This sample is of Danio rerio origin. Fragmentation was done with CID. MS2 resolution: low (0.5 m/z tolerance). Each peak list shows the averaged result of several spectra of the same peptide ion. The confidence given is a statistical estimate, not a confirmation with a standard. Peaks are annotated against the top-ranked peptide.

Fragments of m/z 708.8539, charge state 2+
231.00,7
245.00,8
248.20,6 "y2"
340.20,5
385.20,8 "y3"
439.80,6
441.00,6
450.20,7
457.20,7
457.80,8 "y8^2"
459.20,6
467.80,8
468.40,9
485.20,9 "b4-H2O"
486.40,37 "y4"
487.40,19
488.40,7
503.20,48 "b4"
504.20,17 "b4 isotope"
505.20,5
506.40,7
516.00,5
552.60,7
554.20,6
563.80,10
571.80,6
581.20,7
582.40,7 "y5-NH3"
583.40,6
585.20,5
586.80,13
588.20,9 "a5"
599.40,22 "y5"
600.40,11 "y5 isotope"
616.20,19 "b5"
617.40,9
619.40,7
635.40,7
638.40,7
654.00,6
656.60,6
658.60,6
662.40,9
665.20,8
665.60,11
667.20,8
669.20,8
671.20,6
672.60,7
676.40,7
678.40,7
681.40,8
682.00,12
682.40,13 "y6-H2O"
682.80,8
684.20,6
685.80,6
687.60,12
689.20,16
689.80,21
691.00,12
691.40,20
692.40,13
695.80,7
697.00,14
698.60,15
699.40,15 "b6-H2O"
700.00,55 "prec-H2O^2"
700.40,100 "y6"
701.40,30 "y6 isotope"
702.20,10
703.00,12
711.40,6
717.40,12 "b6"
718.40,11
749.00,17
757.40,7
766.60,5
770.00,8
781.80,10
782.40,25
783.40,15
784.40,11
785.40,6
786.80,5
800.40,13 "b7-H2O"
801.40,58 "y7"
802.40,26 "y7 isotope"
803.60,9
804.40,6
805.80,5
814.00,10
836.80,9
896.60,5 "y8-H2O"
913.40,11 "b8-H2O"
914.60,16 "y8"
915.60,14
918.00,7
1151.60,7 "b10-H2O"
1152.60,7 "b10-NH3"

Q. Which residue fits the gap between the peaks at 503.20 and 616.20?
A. The peaks are 113.00 apart, matching leucine or isoleucine (L/I) with residue mass 113.08.

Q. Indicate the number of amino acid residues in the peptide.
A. 12 amino acid residues.

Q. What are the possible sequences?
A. Q[Gln->pyro-Glu]FEDLTTITHTK
Probability correct: 99%